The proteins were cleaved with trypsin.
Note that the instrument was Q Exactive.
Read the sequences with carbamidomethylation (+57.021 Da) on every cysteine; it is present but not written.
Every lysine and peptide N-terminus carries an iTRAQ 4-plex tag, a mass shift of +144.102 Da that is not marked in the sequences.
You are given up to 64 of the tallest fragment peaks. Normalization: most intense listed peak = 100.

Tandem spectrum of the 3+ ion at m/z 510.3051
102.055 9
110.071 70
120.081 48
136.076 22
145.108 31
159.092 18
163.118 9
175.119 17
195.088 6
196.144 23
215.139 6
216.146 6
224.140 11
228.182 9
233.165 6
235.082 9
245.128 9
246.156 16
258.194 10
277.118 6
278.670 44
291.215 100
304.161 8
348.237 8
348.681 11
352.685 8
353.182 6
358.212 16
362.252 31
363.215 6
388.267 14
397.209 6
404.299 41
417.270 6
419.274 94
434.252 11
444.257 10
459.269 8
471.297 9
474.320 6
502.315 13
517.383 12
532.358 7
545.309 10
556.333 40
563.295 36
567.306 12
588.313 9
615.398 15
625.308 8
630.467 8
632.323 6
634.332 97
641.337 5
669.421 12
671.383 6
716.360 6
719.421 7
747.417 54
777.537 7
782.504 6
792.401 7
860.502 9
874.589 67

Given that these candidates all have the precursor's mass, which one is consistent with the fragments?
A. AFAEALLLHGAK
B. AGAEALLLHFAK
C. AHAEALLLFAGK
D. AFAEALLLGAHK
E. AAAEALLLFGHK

A.

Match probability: 0.99
Ions assigned: imm. E at 102.06 | imm. H at 110.07 | imm. F at 120.08 | cleaved tag at 145.11 | HG internal at 195.09 | b1 at 216.15 | y4²⁺ at 278.67 | y1 at 291.22 | y2 at 362.25 | b2 at 363.22 | y3 at 419.27 | b3 at 434.25 | y4 at 556.33 | b4 at 563.30 | b5 at 634.33 | y5 at 669.42 | a6 at 719.42 | b6 at 747.42 | y6 at 782.50 | b7 at 860.50